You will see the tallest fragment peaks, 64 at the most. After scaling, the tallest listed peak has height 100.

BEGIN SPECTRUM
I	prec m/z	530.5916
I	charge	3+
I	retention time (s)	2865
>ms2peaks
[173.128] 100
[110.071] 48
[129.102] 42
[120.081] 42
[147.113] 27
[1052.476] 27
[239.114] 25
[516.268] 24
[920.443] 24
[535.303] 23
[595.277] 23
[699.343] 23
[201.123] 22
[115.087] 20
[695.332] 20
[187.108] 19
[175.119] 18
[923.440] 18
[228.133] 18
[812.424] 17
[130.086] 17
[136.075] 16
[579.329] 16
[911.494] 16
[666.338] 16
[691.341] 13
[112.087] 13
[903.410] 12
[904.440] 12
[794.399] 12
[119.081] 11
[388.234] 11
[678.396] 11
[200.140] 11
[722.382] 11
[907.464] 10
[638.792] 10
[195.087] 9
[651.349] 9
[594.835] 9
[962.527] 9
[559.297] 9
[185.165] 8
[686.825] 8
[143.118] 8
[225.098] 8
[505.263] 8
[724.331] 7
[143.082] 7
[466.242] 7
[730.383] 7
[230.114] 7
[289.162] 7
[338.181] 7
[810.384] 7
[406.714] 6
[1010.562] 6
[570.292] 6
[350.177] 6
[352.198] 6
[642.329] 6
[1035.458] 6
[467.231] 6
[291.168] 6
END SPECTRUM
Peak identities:
- y1, 175.119
- y2, 289.162
- y3, 388.234
- y4, 535.303
- y5, 666.338
- y6, 794.399
- y7, 923.440
- y8, 1052.476
- y9^2, 595.277
- y10^2, 638.792
- y11^2, 695.332
- b2, 201.123
- y8-17, 1035.458
- y11-17^2, 686.825
- a2, 173.128
- internal-SH, 225.098
- internal-LSH, 338.181
- immonium H, 110.071
- immonium R-17, 112.087
- immonium F, 120.081
Best candidate: SILSHEEQMFVNR
Match probability: 90%
Other candidates: none close
Modifications: none
Formula: C68H108N20O22S
Precursor error: -8.7 ppm
Bonds covered: 11 of 12
Peptide ends: one end was not made by the enzyme
Order not shown by the fragments: S1-I2

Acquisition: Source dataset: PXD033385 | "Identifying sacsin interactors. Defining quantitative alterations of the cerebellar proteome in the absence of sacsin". The study's record names Homo sapiens and Mus musculus. The sample: strain: C57BL/6; material: cerebellum; genotype: Sacs knockout; extract: whole tissue lysate (8 M urea); method: Orbitrap Exploris 480. The proteins had been digested by trypsin. The fragments were produced by HCD.